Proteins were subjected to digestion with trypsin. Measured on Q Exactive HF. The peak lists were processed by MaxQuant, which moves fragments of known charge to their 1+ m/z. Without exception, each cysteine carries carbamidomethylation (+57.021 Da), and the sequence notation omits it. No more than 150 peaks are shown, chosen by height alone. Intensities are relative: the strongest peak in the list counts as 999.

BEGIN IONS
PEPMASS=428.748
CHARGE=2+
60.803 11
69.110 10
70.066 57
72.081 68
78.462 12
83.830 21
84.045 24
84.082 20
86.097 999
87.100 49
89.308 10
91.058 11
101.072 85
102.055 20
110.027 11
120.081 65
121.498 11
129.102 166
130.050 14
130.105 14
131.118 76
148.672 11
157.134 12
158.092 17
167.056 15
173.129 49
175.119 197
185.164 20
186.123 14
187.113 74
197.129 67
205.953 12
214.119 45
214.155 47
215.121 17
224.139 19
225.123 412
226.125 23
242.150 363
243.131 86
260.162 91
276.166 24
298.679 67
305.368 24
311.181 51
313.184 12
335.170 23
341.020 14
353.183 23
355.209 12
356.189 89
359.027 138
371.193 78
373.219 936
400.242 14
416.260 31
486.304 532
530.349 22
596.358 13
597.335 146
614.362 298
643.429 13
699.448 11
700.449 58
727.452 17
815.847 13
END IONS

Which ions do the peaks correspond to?
imm(P)	70.066
imm(Q-NH3)	84.045
imm(L/I)	86.097
imm(L/I) isotope	87.100
imm(Q)	101.072
a1	102.055
b1	130.050
y1-NH3	158.092
y1	175.119
int LQ-CO	214.155
b2-H2O	225.123
b2-H2O isotope	226.125
int LQ	242.150
b2	243.131
y2	276.166
y5-H2O 2+	298.679
b3-H2O	353.183
y3-H2O	355.209
y3-NH3	356.189
b3	371.193
y3	373.219
y4	486.304
y5-H2O	596.358
y5-NH3	597.335
y5	614.362
y6	727.452

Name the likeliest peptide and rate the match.
(ac)-SLQIPTR
Estimated confidence: 0.99

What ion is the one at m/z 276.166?
The peak at m/z 276.166 comes from y2, that is, the last 2 residues (TR), charge 1+.

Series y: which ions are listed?
y1, y2, y3, y4, y5 and y6.